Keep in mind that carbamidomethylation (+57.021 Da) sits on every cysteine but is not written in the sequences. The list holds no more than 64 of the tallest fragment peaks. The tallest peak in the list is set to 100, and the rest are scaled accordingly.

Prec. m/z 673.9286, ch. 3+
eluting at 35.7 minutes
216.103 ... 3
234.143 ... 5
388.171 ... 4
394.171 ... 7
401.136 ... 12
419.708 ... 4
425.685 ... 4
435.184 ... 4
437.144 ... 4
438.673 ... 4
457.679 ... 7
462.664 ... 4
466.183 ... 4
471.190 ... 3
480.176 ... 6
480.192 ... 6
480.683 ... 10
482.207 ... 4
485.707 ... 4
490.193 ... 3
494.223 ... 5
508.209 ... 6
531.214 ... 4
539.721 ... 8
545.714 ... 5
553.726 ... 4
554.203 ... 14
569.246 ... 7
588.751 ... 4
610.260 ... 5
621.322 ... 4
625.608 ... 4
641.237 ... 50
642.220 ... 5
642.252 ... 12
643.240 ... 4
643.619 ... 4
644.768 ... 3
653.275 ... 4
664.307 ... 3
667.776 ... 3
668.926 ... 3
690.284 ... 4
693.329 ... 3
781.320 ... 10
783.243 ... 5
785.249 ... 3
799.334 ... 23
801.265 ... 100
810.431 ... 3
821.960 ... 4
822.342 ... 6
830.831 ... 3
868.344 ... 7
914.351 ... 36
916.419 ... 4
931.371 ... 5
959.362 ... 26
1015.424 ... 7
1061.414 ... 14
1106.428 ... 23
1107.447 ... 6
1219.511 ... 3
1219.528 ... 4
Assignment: SWHASTECFLCSCCSK
Certainty: high
Modified residues: only the fixed ones; Formula: C82H122N24O28S4; Intensity explained: 67%; Protein's organism: Homo sapiens; Measured neutral mass: 2018.764 Da; Termini: one end was not made by the enzyme; Residues whose order the peaks leave open: S1-A4, T6-E7, S15-K16
Marked peaks: 234.14 y_2; 394.17 y_3; 401.14 y_6^2; 437.14 internal-ECF; 457.68 y_7^2; 480.19 b_8^2; 482.21 b_4; 531.21 y_8^2; 553.73 b_9^2; 554.20 y_4; 569.25 b_5; 610.26 b_10^2; 641.24 y_5; 690.28 b_11^2; 781.32 b_7-H2O; 783.24 y_6-H2O; 799.33 b_7; 801.27 y_6; 914.35 y_7; 931.37 a_8; 959.36 b_8; 1061.41 y_8; 1106.43 b_9; 1219.53 b_10

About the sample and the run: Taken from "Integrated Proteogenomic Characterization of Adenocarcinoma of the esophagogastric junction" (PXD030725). The biological source of the sample is Homo sapiens. Conditions of this sample: material: esophagogastric junction tissue. Proteins were proteolysed with trypsin. Data were collected on autoflex.